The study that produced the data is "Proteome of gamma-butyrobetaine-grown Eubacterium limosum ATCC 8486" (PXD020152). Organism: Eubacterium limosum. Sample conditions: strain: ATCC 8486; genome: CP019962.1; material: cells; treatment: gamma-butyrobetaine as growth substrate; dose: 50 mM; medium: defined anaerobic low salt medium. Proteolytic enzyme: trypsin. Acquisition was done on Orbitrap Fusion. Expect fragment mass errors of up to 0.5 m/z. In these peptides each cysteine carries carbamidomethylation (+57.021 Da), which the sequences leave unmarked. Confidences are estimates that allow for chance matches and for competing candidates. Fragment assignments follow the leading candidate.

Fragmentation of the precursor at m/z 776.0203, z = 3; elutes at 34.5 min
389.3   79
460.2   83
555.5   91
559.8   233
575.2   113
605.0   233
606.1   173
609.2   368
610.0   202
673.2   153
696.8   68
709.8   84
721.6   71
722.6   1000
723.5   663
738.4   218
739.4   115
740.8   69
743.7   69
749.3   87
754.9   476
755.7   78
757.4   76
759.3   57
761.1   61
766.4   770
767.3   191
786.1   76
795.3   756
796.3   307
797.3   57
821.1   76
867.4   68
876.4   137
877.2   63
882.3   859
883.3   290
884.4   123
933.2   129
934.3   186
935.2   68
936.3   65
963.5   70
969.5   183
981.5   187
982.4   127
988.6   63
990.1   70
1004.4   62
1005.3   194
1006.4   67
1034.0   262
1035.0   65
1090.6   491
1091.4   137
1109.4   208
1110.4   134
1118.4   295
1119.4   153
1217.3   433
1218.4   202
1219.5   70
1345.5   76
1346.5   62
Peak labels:
389.3,y3 +EIK
460.2,y4 +A
575.2,y5 +D
738.4,y6 +Y
795.3,y7 +G
882.3,y8 +S
981.5,y9 +V
1109.4,y10 +Q
555.5,y10^2
605.0,y11^2 +V
696.8,y13^2 +AL
821.1,b7
934.3,b8 +I
1005.3,b9 +A
1118.4,b10 +L
559.8,b10^2
1217.3,b11 +V
609.2,b11^2
1345.5,b12 +Q
673.2,b12^2
722.6,b13^2 +V
766.4,b14^2 +S
876.4,b16^2 +GY
969.5,b18^2 +DA
1034.0,b19^2 +E
1090.6,b20^2 +I
963.5,y9-H2O
757.4,b14-H2O^2
867.4,b16-H2O^2
739.4,y6 M+1
796.3,y7 M+1
883.3,y8 M+1
935.2,b8 M+1
982.4,y9 M+1
1006.4,b9 M+1
1110.4,y10 M+1
1119.4,b10 M+1
1218.4,b11 M+1
1346.5,b12 M+1
Suggested sequence: DN(+0.98)CEDGEIALVQVSGYDAEIK, probability 0.90
Modifications: deamidation on N2; Matched intensity: 74%; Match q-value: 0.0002; Neutral mass: 2325.039 Da